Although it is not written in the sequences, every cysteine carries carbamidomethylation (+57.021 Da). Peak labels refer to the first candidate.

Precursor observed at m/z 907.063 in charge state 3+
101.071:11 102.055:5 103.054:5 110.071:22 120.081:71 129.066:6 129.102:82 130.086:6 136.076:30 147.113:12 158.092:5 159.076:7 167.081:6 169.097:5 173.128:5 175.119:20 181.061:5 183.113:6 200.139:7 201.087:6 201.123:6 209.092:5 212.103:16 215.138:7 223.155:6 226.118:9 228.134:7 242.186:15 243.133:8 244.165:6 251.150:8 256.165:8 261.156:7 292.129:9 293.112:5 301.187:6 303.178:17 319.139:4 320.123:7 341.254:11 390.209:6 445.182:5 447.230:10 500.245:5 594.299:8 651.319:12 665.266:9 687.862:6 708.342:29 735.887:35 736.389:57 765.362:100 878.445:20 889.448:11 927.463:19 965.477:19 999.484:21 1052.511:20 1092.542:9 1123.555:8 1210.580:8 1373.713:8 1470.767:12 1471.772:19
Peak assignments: none made
Best candidate: no confident match

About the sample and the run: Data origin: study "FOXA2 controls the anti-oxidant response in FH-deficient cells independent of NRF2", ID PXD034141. Taxon: Mus musculus. Proteins were cut into peptides with trypsin. Acquisition: HCD on Q Exactive HF.